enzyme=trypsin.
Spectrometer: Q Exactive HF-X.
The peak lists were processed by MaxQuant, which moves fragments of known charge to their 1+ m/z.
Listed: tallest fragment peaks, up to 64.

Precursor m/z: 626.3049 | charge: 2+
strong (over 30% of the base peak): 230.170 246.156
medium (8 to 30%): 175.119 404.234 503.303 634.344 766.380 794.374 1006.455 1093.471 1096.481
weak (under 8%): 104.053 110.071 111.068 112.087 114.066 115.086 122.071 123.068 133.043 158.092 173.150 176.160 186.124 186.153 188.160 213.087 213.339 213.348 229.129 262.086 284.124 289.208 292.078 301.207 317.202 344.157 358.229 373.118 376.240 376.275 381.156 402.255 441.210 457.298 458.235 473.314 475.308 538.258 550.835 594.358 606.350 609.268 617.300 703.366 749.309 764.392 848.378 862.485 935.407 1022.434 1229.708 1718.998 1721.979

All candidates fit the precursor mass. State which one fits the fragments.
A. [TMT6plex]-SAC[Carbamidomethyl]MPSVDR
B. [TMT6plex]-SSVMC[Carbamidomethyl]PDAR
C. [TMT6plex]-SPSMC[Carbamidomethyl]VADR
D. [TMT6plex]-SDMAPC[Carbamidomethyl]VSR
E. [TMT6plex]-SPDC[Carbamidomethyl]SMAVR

The answer is B.

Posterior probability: 0.99
Fragment assignments: 104.053 (imm. M), 112.087 (imm. R-NH3), 133.043 (imm. C(cam)), 158.092 (y1-NH3+), 175.119 (y1+), 213.087 (PD internal), 229.129 (y2-NH3+), 230.170 (tag ion), 246.156 (y2+), 284.124 (PDA internal), 289.208 (a1+), 292.078 (MC[Carbamidomethyl] internal), 317.202 (b1+), 344.157 (y3-NH3+), 373.118 (C[Carbamidomethyl]PD internal), 376.240 (a2+), 404.234 (b2+), 441.210 (y4-NH3+), 458.235 (y4+), 475.308 (a3+), 503.303 (b3+), 606.350 (a4+), 617.300 (p-H2O++), 634.344 (b4+), 749.309 (y6+), 766.380 (a5+), 794.374 (b5+), 848.378 (y7+), 935.407 (y8+), 1006.455 (b7+)